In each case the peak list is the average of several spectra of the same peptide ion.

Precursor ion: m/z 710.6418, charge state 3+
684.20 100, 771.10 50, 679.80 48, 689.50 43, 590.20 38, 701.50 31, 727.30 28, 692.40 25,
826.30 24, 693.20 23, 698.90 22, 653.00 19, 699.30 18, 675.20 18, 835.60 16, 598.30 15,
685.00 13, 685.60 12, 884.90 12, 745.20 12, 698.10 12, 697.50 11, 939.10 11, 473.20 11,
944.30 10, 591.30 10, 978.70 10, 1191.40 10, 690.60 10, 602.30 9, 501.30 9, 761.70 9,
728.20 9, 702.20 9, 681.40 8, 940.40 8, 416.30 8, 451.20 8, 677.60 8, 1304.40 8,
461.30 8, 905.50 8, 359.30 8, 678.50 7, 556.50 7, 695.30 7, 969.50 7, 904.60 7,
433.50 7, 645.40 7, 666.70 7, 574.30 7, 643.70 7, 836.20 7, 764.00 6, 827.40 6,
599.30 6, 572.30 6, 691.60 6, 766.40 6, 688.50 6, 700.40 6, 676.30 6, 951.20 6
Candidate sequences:
  VDM[+15.9949]VEPDM[+15.9949]IELVEM[+15.9949]EM[+15.9949]R [99%]
Modified residues: oxidation on M3, oxidation on M8, oxidation on M14 and oxidation on M16
Elemental formula: C86H144N20O34S4
Matched intensity: 32%
Species: Schizosaccharomyces pombe
Residues whose order the peaks leave open: V1-M3, P6-E10, E15-M16
What each peak is: y3 = 451.20 | b4 = 461.30 | b5-H2O = 572.30 | b5 = 590.20 | y4 = 598.30 | y4 13C = 599.30 | b11-H2O^2 = 643.70 | b11^2 = 653.00 | b12^2 = 702.20 | y5 = 727.30 | y5 13C = 728.20 | y12^2 = 771.10 | y6 = 826.30 | y6 13C = 827.40 | y13^2 = 835.60 | y14^2 = 884.90 | b16-H2O^2 = 969.50 | b16^2 = 978.70 | b10 = 1191.40 | b11 = 1304.40

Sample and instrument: Sample source (organism): Schizosaccharomyces pombe. MS/MS fragmentation: CID. Fragment tolerance: 0.5 m/z.